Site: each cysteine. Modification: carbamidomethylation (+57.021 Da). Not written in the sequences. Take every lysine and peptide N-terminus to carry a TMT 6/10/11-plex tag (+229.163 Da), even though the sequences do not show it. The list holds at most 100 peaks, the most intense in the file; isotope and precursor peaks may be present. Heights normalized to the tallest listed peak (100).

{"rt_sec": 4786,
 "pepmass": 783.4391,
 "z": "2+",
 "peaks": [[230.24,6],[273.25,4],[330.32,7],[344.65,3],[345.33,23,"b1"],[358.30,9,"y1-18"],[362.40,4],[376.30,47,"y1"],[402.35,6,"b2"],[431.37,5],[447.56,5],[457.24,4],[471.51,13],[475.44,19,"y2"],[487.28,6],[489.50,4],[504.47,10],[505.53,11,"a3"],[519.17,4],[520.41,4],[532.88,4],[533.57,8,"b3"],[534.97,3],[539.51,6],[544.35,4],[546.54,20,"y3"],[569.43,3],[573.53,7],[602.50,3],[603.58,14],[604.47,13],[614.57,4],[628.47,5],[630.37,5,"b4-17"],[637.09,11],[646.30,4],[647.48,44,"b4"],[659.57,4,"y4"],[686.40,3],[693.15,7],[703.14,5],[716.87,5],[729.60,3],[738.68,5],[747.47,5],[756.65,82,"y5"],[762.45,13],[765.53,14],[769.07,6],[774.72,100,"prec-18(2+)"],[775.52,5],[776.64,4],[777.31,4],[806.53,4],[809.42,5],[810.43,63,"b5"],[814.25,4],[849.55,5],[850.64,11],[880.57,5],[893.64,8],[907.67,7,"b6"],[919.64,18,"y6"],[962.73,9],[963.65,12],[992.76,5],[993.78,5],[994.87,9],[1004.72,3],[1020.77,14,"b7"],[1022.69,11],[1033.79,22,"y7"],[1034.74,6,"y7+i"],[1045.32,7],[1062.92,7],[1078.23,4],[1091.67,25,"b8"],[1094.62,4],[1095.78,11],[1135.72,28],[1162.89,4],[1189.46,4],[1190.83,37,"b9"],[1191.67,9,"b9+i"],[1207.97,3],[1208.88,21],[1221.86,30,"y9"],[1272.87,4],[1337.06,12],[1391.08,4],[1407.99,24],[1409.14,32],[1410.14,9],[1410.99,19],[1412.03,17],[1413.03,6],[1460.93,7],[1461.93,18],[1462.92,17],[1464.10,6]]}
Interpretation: DGMNYPIAVK
ID confidence: 99%
Precursor mass error: -3.3 ppm; Bond coverage: 9 of 9; Protein match: L-2-hydroxyglutarate dehydrogenase, mitochondrial (L2hgdh, Q91YP0); Organism: Mus musculus; Observed mass: 1564.864 Da; Residues whose order the peaks leave open: none

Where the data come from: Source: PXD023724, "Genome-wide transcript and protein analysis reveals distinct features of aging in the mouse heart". The sample is from Mus musculus. Conditions of this sample: strain: Diversity Outbred; material: heart; mixed in run: 10 mice of ages 6, 12 and 18 months, both sexes. Proteolysis was carried out with trypsin. Note that the data were acquired on Orbitrap Fusion with CID fragmentation. Low-resolution MS/MS; allow 0.5 m/z on fragment masses.